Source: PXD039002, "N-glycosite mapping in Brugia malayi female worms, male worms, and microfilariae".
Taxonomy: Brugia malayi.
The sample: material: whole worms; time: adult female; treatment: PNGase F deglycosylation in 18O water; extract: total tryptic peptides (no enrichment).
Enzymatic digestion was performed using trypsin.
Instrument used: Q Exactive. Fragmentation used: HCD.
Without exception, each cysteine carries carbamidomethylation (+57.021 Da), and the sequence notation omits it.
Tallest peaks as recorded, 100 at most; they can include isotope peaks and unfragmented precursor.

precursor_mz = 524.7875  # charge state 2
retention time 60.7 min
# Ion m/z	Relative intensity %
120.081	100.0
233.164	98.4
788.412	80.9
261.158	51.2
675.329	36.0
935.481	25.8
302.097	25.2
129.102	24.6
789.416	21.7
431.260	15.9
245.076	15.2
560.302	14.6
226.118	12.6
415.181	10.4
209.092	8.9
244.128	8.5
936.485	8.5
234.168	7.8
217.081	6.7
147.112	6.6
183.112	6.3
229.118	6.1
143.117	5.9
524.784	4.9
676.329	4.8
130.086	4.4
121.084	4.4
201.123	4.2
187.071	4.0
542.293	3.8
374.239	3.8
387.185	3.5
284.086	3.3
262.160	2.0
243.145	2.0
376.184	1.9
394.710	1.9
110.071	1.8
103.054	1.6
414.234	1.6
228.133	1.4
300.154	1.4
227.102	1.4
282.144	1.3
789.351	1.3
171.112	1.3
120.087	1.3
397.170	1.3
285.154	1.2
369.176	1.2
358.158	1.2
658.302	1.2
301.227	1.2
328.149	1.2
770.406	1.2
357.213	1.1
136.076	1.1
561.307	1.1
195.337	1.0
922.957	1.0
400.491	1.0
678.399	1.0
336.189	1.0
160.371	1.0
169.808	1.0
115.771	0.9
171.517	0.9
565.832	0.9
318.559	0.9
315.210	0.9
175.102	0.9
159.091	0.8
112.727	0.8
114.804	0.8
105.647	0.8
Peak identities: 147.112 -> y1, 431.260 -> y4, 560.302 -> y5, 394.710 -> y7^2, 935.481 -> y8, 261.158 -> b2, 374.239 -> b3, 675.329 -> b6, 788.412 -> b7, 129.102 -> y1-H2O, 130.086 -> y1-NH3, 244.128 -> y2-NH3, 357.213 -> y3-NH3, 414.234 -> y4-NH3, 542.293 -> y5-H2O, 658.302 -> y6-NH3, 243.145 -> b2-H2O, 770.406 -> b7-H2O, 233.164 -> a2, 524.784 -> precursor^2, 143.117 -> internal GL-CO, 171.112 -> internal GL, 187.071 -> internal EG, 201.123 -> internal ID-CO, 217.081 -> internal DE-CO, 228.133 -> internal LN, 229.118 -> internal ID, 245.076 -> internal DE, 282.144 -> internal EGL-H2O, 284.086 -> internal DEG-H2O, 285.154 -> internal GLN, 300.154 -> internal EGL, 302.097 -> internal DEG, 358.158 -> internal IDE, 376.184 -> internal FID, 415.181 -> internal IDEG, 120.081 -> imm. F, 121.084 -> imm. F iso1, 234.168 -> a2 iso1, 262.160 -> b2 iso1, 561.307 -> y5 iso1, 676.329 -> b6 iso1, 789.416 -> b7 iso1, 936.485 -> y8 iso1
Possible peptides:
1. IFIDEGLNK | 0.98
Mods: none
Elemental formula: C48H77N11O15
Calculated mass: 1047.5601 Da
Neutral mass: 1047.560 Da
Stretches of unproven order: none